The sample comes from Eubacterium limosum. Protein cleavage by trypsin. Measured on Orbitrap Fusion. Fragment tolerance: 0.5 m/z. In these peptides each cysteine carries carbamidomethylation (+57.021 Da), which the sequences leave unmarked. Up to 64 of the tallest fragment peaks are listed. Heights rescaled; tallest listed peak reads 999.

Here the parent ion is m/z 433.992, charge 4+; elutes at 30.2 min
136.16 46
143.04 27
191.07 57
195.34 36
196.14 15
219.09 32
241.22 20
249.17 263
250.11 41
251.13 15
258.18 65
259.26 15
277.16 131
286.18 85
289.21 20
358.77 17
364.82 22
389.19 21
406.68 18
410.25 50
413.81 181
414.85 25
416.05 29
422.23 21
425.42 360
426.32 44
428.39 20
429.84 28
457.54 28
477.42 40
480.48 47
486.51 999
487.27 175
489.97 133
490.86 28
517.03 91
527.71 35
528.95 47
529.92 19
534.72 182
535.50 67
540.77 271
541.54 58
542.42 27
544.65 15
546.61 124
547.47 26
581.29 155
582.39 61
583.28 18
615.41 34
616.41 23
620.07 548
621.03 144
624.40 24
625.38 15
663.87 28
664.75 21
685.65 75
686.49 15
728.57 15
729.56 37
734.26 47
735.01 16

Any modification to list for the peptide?
No, none.

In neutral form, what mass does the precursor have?
1731.939 Da; that is (m/z − 1.00728) times 4.

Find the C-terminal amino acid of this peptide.
It is lysine (K).

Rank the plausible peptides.
LYSMFLLHIPENKK (99%)

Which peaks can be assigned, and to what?
486.51 = y_12^3 | 620.07 = y_10^2 | 540.77 = y_13^3 | 249.17 = a_2 | 413.81 = y_10^3 | 489.97 = y_8^2 | 277.16 = b_2 | 546.61 = y_9^2 | 136.16 = imm. Y | 615.41 = y_5 | 389.19 = y_3

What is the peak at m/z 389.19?
The peak at m/z 389.19 comes from y_3, that is, the last 3 residues (NKK), charge 1+.

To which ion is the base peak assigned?
m/z 486.51 = y_12^3; the last 12 residues (SMFLLHIPENKK), charge 3+.

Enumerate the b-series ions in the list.
b2.

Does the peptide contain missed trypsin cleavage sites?
Missed cleavages: 1; C-terminal to K13.